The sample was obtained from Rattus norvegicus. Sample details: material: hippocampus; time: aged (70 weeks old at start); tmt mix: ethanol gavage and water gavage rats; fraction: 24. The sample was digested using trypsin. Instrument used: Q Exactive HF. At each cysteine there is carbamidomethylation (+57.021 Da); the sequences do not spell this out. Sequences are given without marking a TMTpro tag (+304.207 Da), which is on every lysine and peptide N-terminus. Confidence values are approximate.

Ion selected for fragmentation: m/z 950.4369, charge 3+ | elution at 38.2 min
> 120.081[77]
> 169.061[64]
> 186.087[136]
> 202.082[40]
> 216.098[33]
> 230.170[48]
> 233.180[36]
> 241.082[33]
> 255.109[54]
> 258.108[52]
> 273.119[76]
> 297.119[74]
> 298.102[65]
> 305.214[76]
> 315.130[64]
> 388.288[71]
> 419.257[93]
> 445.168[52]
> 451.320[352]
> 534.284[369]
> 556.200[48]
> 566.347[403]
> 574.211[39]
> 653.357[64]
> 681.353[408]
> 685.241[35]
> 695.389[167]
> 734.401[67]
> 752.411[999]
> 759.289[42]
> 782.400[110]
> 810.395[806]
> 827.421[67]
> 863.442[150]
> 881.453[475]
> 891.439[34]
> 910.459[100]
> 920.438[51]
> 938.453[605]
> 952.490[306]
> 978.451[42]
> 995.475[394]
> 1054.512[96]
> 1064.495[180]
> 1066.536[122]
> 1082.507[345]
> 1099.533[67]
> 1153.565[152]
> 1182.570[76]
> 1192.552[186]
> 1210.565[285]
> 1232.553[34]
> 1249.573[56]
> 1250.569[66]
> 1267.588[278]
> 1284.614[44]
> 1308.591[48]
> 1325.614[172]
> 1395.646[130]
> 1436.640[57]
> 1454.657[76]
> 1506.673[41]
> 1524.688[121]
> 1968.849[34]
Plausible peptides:
- NDFEQGSQGQEGDSNAEGEDK | very high
Calculated monoisotopic mass: 2848.2880 Da; Bonds covered: 19 of 20; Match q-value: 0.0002; From protein: SPARC-like protein 1 (Sparcl1, P24054); Location: 246-266; Species: Rattus norvegicus; Neutral mass: 2848.289 Da; Order taken from the database: G12-D13
Peak assignments:
120.081,immonium F
186.087,internal-QG
202.082,internal-SN
216.098,internal-SQ
255.109,internal-QGS-H2O
258.108,internal-EQ
273.119,internal-QGS
297.119,internal-EQG-H2O
305.214,intact tag
315.130,internal-EQG
419.257,b(1)
451.320,y(1)
534.284,b(2)
566.347,y(2)
653.357,a(3)
681.353,b(3)
695.389,y(3)
734.401,y(4)-H2O
752.411,y(4)
782.400,a(4)
810.395,b(4)
863.442,y(5)-H2O
881.453,y(5)
910.459,a(5)
920.438,b(5)-H2O
938.453,b(5)
952.490,y(6)
978.451,b(6)-NH3
995.475,b(6)
1054.512,a(7)
1064.495,b(7)-H2O
1066.536,y(7)
1082.507,b(7)
1153.565,y(8)
1182.570,a(8)
1192.552,b(8)-H2O
1210.565,b(8)
1249.573,b(9)-H2O
1250.569,b(9)-NH3
1267.588,b(9)
1308.591,y(10)-NH3
1325.614,y(10)
1395.646,b(10)
1436.640,y(11)-H2O
1454.657,y(11)
1506.673,b(11)-H2O
1524.688,b(11)
1968.849,b(16)